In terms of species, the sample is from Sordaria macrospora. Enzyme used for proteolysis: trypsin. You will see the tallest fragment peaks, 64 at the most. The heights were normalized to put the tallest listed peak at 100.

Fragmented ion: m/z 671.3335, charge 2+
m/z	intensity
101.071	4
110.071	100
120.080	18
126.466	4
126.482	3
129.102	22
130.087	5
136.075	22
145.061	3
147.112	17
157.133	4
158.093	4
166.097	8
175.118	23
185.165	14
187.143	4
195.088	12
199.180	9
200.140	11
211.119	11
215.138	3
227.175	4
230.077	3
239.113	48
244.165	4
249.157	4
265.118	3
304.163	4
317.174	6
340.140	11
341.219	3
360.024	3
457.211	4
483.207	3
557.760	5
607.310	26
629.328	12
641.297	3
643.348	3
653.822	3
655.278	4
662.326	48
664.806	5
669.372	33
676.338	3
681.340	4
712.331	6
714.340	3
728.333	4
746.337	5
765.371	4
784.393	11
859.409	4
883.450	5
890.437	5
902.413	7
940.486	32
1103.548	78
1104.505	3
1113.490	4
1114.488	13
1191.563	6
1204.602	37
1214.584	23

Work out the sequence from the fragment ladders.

Precursor (2+) at m/z 671.3335: neutral mass 1340.652 Da.

The y ions, taken from the C-terminus, build up from water plus a proton (19.018):
y1 175.118: +156.100 = R
y ion 669.372: +494.254 = unidentified residues
y ion 784.393: +115.021 = D
y ion 883.450: +99.057 = V
y ion 940.486: +57.036 = G
y ion 1103.548: +163.062 = Y
y ion 1204.602: +101.054 = T
Last y ion to whole peptide (MH+): 137.06 = H

Result: HTYGVD(494.254 Da)R, incomplete where a mass is shown.

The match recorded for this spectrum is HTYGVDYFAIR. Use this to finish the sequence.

- YFAI: calculated 494.253, observed 494.254
Peptide mass: 1340.651 Da (calculated).

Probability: 99%
Peak identities:
110.07,Imm-H
120.08,Imm-F
136.08,Imm-Y
158.09,y1-NH3
175.12,y1
211.12,a2
239.11,b2
265.12,int. TY
483.21,b8-H2O^2+
655.28,b6-H2O
662.33,precursor-H2O^2+
669.37,y5
784.39,y6
883.45,y7
940.49,y8
1103.55,y9
1204.60,y10